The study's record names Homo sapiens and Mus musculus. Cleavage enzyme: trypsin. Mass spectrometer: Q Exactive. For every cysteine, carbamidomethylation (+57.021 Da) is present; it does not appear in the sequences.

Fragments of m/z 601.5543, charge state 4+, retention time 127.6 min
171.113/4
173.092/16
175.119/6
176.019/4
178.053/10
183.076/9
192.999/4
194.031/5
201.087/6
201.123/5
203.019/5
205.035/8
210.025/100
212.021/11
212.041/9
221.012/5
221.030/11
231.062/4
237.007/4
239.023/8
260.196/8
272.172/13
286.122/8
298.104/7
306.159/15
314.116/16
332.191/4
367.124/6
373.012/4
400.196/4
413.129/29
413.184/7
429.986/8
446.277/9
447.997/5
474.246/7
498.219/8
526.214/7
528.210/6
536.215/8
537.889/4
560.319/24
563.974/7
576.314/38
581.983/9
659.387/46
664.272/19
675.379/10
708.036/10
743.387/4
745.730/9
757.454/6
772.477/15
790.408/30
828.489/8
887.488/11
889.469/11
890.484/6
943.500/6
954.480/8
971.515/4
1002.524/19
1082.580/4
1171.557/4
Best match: FGERGFFIKPTVFGGVQDDMR
Assignment confidence: 90%
Modifications: none; Formula: C110H163N29O30S; Theoretical neutral mass: 2402.1841 Da; Precursor mass error: +1.6 ppm; Bonds covered: 6 of 20; Source protein: Aldehyde dehydrogenase X, mitochondrial (ALDH1B1, P30837); Species: Homo sapiens; Order taken from the database: F1-I8, P10-V16
Annotation:
171.113/4 (none)
173.092/16 (none)
175.119/6 (y1)
176.019/4 (none)
178.053/10 (none)
183.076/9 (none)
192.999/4 (none)
194.031/5 (none)
201.087/6 (none)
201.123/5 (none)
203.019/5 (none)
205.035/8 (none)
210.025/100 (none)
212.021/11 (none)
212.041/9 (none)
221.012/5 (none)
221.030/11 (none)
231.062/4 (none)
237.007/4 (none)
239.023/8 (none)
260.196/8 (none)
272.172/13 (none)
286.122/8 (none)
298.104/7 (none)
306.159/15 (y2)
314.116/16 (none)
332.191/4 (none)
367.124/6 (none)
373.012/4 (none)
400.196/4 (none)
413.129/29 (none)
413.184/7 (none)
429.986/8 (none)
446.277/9 (none)
447.997/5 (none)
474.246/7 (none)
498.219/8 (none)
526.214/7 (none)
528.210/6 (none)
536.215/8 (y4)
537.889/4 (none)
560.319/24 (none)
563.974/7 (none)
576.314/38 (none)
581.983/9 (none)
659.387/46 (none)
664.272/19 (y5)
675.379/10 (none)
708.036/10 (none)
743.387/4 (none)
745.730/9 (none)
757.454/6 (none)
772.477/15 (none)
790.408/30 (none)
828.489/8 (none)
887.488/11 (none)
889.469/11 (none)
890.484/6 (none)
943.500/6 (none)
954.480/8 (b8)
971.515/4 (none)
1002.524/19 (none)
1082.580/4 (b9)
1171.557/4 (none)